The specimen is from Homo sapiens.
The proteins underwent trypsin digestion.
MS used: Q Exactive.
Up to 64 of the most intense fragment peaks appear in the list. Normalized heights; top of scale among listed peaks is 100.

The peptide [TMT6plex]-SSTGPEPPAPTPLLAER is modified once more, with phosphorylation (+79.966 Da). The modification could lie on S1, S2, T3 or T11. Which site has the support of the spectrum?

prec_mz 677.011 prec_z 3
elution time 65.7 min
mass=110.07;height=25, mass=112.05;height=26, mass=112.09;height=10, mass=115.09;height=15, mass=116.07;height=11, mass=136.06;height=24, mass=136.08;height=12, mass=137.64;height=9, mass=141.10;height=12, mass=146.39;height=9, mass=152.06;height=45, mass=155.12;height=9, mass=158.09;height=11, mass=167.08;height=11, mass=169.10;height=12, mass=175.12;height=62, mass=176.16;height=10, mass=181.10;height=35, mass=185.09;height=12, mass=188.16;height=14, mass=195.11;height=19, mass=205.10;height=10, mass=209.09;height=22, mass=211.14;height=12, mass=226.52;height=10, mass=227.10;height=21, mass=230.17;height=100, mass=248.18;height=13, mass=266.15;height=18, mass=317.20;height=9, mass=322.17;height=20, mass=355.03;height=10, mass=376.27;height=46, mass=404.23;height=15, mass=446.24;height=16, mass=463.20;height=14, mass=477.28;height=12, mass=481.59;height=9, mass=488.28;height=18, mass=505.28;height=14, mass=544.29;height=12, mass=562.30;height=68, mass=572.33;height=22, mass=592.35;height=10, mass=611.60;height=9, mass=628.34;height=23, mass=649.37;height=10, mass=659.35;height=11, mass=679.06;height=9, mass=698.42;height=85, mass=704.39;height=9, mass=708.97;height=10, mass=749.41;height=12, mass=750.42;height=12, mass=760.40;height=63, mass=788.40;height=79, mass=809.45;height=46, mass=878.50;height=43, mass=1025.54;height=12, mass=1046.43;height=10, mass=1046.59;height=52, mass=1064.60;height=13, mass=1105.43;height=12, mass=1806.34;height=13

The location is T11: [TMT6plex]-SSTGPEPPAPT[Phospho]PLLAER. The signal assigned to b3 at 505.28, b4 at 562.30 and b6 at 788.40 is compatible with T11 and not with T3. The ion evidence from b2 at 404.23, b4 at 562.30 and b6 at 788.40 matches a modified T11 and not a modification on S2. b2 at 404.23, b4 at 562.30 and b6 at 788.40 can be explained by T11 but not by S1.

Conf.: 99%
Fragment matches:
230.17 intact tag
698.42 y6
788.40 b6
562.30 b4
760.40 a6
175.12 y1
1046.59 y10-98
878.50 y8-98
572.33 y11-98(2+)
266.15 int. PPA
488.28 y4
404.23 b2
505.28 b3
544.29 b4-18
477.28 a3
659.35 b5
158.09 y1-17
112.09 Imm-R-17
317.20 b1